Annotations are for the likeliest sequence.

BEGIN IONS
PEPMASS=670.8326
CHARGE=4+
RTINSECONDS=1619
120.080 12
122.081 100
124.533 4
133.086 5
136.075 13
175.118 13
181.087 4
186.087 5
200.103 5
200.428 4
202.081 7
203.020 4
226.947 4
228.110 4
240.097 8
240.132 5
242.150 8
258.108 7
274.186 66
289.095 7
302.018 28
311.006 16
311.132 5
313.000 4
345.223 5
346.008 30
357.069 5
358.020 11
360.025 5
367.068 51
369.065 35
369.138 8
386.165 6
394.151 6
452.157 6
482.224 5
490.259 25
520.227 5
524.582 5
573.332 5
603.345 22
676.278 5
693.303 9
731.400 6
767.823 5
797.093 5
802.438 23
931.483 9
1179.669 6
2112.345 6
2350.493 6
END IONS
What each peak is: 175.118 = y1 +R | 274.186 = y2 +V | 490.259 = y4 +TD | 603.345 = y5 +I | 731.400 = y6 +Q | 802.438 = y7 +A | 931.483 = y8 +E | 452.157 = b4 | 693.303 = b6 +LQ | 676.278 = b6-NH3 | 289.095 = CGQ internal | 386.165 = QEQ internal | 136.075 = imm(Y)
Best match: YCGQLQMIQEQISNLEAQITDVR (90%)
Precursor error: +0.6 ppm
Intensity explained: 32%
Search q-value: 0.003
Order taken from the database: Y1-Q4, L5-Q6, M7-L15, T20-D21

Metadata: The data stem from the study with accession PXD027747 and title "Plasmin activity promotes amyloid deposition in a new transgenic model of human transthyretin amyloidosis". Origin (species): Mus musculus. The enzyme used for digestion was trypsin. The spectra come from Q Exactive, and fragmentation was by HCD.